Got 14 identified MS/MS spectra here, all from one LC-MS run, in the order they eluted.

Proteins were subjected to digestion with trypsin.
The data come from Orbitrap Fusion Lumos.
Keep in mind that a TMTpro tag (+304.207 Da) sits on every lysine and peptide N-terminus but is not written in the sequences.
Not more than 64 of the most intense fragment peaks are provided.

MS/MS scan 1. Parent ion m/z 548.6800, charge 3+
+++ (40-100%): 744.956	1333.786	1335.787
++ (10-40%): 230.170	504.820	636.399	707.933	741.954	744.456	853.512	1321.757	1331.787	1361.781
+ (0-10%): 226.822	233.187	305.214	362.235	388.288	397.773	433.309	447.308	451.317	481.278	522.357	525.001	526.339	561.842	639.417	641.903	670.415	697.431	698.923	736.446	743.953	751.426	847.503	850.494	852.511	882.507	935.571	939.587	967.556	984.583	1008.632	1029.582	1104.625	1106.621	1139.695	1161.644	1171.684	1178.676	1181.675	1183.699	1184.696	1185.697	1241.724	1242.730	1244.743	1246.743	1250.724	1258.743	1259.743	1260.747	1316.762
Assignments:
- 305.214: whole tag
- 362.235: b1+
- 397.773: b2++
- 447.308: b3++
- 504.820: b4++
- 522.357: y2+
- 561.842: b5++
- 636.399: y3+
- 641.903: y6++
- 751.426: y4+
- 850.494: y5+
- 1008.632: b4+
Possible peptides:
1) GKVDNKA - 0.90
Order taken from the database: K6-A7

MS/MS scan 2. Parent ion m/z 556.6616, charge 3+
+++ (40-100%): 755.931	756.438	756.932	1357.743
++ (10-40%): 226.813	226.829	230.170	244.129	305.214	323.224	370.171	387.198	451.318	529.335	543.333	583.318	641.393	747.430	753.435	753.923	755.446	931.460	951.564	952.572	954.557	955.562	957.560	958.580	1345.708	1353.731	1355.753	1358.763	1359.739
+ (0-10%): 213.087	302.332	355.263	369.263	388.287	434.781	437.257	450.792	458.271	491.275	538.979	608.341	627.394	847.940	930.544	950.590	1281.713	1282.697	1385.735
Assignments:
- 305.214: whole tag
- 369.263: b1++
- 370.171: y3-NH3+
- 387.198: y3+
- 450.792: b2++
- 543.333: b4++
- 583.318: y5+
- 641.393: b6++
- 747.430: b8++
- 931.460: y8+
Possible peptides:
1) KYGQPVPDR - 0.90
Order taken from the database: G3-Q4, P5-V6, P7-D8

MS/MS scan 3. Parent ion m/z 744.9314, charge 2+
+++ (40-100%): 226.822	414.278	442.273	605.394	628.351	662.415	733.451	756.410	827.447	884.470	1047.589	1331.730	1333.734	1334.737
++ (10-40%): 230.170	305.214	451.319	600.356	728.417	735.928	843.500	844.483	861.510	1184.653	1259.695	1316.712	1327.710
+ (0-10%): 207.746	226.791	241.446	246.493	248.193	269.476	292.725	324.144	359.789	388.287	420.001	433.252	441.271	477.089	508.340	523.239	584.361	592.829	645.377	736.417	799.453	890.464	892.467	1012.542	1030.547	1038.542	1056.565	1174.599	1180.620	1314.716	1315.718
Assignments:
- 305.214: whole tag
- 414.278: a1+
- 442.273: b1+
- 451.319: y1+
- 508.340: y2+
- 600.356: a2+
- 605.394: y3+
- 628.351: b2+
- 662.415: y4+
- 728.417: a3+
- 733.451: y5+
- 735.928: precursor-H2O++
- 736.417: precursor-NH3++
- 756.410: b3+
- 799.453: a4+
- 827.447: b4+
- 844.483: y6-NH3+
- 861.510: y6+
- 884.470: b5+
- 1038.542: b7+
- 1047.589: y7+
Possible peptides:
1) HWQAGPGK - 0.99
Order taken from the database: none

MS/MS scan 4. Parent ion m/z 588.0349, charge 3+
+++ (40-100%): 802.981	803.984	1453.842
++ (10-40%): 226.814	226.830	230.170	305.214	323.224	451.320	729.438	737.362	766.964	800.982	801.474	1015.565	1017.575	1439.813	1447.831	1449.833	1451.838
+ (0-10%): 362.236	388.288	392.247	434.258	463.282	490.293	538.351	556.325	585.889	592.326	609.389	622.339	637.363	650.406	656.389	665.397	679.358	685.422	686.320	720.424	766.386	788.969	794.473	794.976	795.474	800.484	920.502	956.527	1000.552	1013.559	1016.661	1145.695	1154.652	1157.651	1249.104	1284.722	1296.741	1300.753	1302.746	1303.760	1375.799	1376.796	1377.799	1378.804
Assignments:
- 305.214: whole tag
- 392.247: b1+
- 451.320: y1+
- 463.282: b2+
- 585.889: y5++
- 592.326: b3+
- 650.406: y6++
- 656.389: b7++
- 679.358: b4+
- 766.386: b5+
Possible peptides:
1) SAESSLKK - 0.90
Order taken from the database: L6-K7

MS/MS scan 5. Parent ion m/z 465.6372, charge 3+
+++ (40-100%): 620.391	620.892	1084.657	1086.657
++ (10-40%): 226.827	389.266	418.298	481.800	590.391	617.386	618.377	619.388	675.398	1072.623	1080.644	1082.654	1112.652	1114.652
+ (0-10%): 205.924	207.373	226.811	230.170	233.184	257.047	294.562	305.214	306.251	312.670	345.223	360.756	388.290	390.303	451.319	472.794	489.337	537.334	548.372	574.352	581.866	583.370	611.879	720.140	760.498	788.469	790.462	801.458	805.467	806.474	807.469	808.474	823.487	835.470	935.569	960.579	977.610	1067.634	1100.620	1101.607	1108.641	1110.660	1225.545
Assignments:
- 305.214: whole tag
- 360.756: y3++
- 389.266: y4++
- 390.303: a1+
- 418.298: b1+
- 451.319: y1+
- 472.794: b6++
- 489.337: b2+
- 618.377: b3+
- 675.398: b4+
- 760.498: y4-NH3+
- 960.579: y6-NH3+
- 977.610: y6+
Possible peptides:
1) LAEGIRK - 0.99
Order taken from the database: I5-R6

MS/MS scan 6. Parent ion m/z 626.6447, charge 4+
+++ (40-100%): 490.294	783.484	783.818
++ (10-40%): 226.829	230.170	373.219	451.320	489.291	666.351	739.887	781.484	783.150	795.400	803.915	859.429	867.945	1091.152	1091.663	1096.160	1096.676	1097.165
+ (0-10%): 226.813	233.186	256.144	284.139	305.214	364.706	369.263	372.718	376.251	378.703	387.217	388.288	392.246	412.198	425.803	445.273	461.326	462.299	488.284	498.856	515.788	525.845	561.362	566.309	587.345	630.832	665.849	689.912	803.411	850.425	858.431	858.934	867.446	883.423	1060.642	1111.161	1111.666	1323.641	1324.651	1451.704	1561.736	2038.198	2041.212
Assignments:
- 305.214: whole tag
- 369.263: b1++
- 425.803: b2++
- 451.320: y1+
- 461.326: b3++
- 498.856: y3++
- 525.845: b4++
- 561.362: b5++
- 689.912: b7++
Possible peptides:
1) KLAEAQEELKK - 0.90
Order taken from the database: Q6-E7, L9-K10

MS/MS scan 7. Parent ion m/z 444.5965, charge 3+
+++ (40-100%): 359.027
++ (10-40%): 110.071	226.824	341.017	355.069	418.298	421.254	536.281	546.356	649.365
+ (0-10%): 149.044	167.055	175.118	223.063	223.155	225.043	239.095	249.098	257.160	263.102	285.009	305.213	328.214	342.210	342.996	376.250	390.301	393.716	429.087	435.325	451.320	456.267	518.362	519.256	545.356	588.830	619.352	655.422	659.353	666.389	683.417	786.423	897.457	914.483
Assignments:
- 110.071: Imm-H
- 175.118: y1+
- 257.160: y2-NH3+
- 263.102: internal-DF
- 305.213: whole tag
- 342.210: b3++
- 390.301: a1+
- 393.716: y6++
- 418.298: b1+
- 421.254: y3+
- 456.267: b5++
- 518.362: a2+
- 519.256: y4-NH3+
- 536.281: y4+
- 546.356: b2+
- 649.365: y5+
- 655.422: a3+
- 666.389: b3-NH3+
- 683.417: b3+
- 786.423: y6+
- 897.457: y7-NH3+
- 914.483: y7+
Possible peptides:
1) LQHIDFVR - 0.99
Order taken from the database: F6-V7

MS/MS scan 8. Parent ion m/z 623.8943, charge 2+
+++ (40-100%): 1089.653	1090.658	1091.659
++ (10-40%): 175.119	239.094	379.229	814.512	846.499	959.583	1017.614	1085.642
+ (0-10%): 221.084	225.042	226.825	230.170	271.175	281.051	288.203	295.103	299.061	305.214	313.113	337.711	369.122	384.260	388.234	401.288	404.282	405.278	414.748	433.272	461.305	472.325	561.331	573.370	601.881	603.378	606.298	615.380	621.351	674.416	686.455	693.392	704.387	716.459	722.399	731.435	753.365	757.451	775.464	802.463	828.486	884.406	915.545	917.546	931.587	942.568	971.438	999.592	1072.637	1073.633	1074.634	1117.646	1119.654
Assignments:
- 175.119: y1+
- 271.175: y2-NH3+
- 288.203: y2+
- 305.214: whole tag
- 384.260: y3-NH3+
- 401.288: y3+
- 405.278: a1+
- 433.272: b1+
- 472.325: y4+
- 561.331: b2+
- 573.370: y5+
- 615.380: precursor-NH3++
- 674.416: b3+
- 686.455: y6+
- 757.451: b4-H2O+
- 775.464: b4+
- 814.512: y7+
- 828.486: b5-H2O+
- 846.499: b5+
- 931.587: a6+
- 959.583: b6+
Possible peptides:
1) QQLTALIR - 0.99
Order taken from the database: none

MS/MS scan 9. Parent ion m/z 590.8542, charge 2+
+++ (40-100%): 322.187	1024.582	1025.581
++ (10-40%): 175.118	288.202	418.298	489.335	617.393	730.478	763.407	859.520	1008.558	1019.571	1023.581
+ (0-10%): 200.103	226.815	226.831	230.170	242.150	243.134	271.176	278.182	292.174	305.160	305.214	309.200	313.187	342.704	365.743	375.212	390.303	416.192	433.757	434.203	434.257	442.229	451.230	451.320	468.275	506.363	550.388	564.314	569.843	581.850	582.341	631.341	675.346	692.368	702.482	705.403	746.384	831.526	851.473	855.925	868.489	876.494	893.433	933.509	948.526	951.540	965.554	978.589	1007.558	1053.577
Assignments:
- 175.118: y1+
- 305.160: y2-NH3+
- 305.214: whole tag
- 313.187: internal-AQL
- 322.187: y2+
- 390.303: a1+
- 418.298: b1+
- 434.203: y3-NH3+
- 442.229: internal-AQLE
- 451.230: y3+
- 489.335: b2+
- 564.314: y4+
- 581.850: precursor-H2O++
- 582.341: precursor-NH3++
- 617.393: b3+
- 675.346: y5-NH3+
- 692.368: y5+
- 702.482: a4+
- 730.478: b4+
- 746.384: y6-NH3+
- 763.407: y6+
- 831.526: a5+
- 859.520: b5+
Possible peptides:
1) LAQLEFR - 0.99
Order taken from the database: none

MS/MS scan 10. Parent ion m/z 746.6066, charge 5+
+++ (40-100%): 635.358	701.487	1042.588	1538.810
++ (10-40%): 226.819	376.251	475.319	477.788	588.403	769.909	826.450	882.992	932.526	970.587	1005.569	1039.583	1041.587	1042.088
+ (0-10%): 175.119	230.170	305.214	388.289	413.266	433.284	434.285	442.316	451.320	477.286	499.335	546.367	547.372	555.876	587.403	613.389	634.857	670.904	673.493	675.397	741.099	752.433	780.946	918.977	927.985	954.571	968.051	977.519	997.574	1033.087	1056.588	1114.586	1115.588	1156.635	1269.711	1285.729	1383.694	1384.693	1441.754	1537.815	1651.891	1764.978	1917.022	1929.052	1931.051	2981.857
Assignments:
- 305.214: whole tag
- 442.316: y2++
- 451.320: y1+
- 499.335: y3++
- 555.876: y4++
- 613.389: y5++
- 670.904: y6++
- 675.397: b3+
- 752.433: y7++
- 780.946: y8++
- 918.977: b14-H2O++
- 927.985: b14++
- 977.519: b15++
Possible peptides:
1) IEQLFQQPHDGVTGVNTGYDDLNKK - 0.90
Order taken from the database: I1-Q3, L4-G14, N16-T17
Probable second peptide in the scan: AVLLPGDLSDEKFAR (3+), giving y1+ 175.119, b2+ 475.319, b3+ 588.403, b4+ 701.487, y5+ 954.571, b7+ 970.587, y8+ 1269.711, b10+ 1285.729, y10+ 1441.754, y11+ 1538.810, y12+ 1651.891, y13+ 1764.978

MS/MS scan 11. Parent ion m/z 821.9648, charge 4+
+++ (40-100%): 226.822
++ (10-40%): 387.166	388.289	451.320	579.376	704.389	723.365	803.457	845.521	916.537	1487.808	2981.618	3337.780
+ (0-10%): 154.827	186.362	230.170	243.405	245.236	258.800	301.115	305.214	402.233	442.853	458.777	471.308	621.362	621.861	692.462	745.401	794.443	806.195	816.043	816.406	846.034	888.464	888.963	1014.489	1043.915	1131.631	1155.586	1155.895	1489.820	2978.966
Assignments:
- 305.214: whole tag
- 451.320: y1+
- 579.376: y2+
- 692.462: y3+
- 704.389: b4+
- 803.457: b5+
- 845.521: b10++
- 916.537: b6+
Possible peptides:
1) DINGVLLLDKPQGM(ox)SSNDALQK - 0.90
Order taken from the database: D1-G4, L7-K10, P11-A19

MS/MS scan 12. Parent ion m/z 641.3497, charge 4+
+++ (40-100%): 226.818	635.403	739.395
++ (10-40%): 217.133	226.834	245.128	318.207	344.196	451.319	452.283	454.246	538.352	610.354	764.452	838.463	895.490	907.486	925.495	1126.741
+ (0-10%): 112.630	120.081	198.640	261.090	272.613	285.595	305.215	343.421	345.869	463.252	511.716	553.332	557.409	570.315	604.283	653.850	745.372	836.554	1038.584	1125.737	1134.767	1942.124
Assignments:
- 120.081: Imm-F
- 217.133: internal-PF-CO
- 245.128: internal-PF
- 261.090: internal-ME
- 305.215: whole tag
- 318.207: y3++
- 344.196: internal-PFV
- 451.319: y1+
- 452.283: b1+
- 538.352: y2+
- 553.332: b2+
- 604.283: internal-PFVME
- 610.354: b3+
- 635.403: y3+
- 739.395: b4+
- 764.452: y4+
- 838.463: b5+
- 895.490: y5+
- 907.486: b6-H2O+
- 925.495: b6+
- 1038.584: b7+
Possible peptides:
1) FTGEVSLTGQPFVMEPSK - 0.99
Order taken from the database: T8-V13

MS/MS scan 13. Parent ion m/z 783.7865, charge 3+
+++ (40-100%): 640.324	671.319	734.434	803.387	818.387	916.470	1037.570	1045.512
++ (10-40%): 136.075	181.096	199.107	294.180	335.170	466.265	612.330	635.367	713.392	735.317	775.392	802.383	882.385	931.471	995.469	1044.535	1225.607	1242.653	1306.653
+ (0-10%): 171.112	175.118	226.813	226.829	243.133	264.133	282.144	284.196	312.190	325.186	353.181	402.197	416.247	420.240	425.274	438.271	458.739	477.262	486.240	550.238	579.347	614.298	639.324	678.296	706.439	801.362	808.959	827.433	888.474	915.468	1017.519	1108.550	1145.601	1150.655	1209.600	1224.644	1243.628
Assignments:
- 175.118: y1+
- 635.367: b3+
- 706.439: a4+
- 713.392: y6+
- 734.434: b4+
- 827.433: y7+
- 1037.570: y9+
- 1150.655: y10+
Possible peptides:
1) TTQVPPSALLPLNPEQLAR - 0.90
Order taken from the database: T1-Q3, P5-L9, P11-L12, P14-A18
Probable second peptide in the scan: DGYYLEPTILFGQNNM(ox)R (3+), giving b2+ 477.262, y4+ 550.238, b3+ 640.324, y5+ 678.296, y6+ 735.317, b4+ 803.387, y7+ 882.385, b5+ 916.470, y8+ 995.469, b6+ 1045.512, y9+ 1108.550, y10+ 1209.600, y11+ 1306.653

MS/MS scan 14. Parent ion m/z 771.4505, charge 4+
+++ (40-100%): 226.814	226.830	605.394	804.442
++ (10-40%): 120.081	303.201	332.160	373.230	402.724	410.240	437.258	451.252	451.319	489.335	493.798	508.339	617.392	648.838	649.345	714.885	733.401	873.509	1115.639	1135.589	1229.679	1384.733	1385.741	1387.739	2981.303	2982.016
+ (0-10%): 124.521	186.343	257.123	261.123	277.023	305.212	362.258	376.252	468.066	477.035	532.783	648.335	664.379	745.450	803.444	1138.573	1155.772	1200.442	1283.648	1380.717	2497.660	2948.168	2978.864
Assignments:
- 303.201: y3++
- 305.212: whole tag
- 376.252: b1+
- 410.240: internal-PLAQ
- 451.319: y1+
- 489.335: b2+
- 493.798: y7-NH3++
- 508.339: y2+
- 605.394: y3+
- 617.392: b3+
- 745.450: b4+
- 873.509: b5+
- 1115.639: b7+
- 1229.679: b8+
Possible peptides:
1) AIQQQIENPLAQQILSGELVPGK - 0.90
Order taken from the database: I6-E7, P9-V20